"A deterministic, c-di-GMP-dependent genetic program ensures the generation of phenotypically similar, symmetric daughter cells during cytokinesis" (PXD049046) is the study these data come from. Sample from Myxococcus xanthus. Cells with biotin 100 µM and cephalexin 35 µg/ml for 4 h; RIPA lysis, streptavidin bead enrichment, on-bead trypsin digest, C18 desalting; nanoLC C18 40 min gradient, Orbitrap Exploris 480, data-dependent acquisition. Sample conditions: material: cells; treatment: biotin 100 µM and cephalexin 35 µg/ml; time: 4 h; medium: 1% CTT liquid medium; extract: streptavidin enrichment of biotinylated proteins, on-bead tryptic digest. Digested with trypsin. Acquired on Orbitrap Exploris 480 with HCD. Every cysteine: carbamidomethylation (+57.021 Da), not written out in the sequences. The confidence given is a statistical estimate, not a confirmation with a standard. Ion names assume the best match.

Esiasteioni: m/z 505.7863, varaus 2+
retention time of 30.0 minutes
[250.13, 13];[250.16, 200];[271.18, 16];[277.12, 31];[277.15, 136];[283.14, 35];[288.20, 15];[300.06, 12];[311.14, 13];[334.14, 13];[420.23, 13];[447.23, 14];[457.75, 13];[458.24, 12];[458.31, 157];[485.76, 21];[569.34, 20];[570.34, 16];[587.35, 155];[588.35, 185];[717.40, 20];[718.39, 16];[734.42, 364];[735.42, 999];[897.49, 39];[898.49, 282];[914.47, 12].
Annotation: y2-NH3 at 271.18, b2 at 277.15, y2 at 288.20, int. FEG at 334.14, int. FEGL at 447.23, y4 at 458.31, y5-H2O at 569.34, y5 at 587.35, y6 at 734.42, y7 at 897.49
Possible identities:
#1 LYFEGLIR, probability 0.99
PTMs: none
Chemical formula: C49H75N11O12
Theoretical neutral mass: 1009.5597 Da
Precursor error: -1.6 ppm
Precursor neutral mass: 1009.558 Da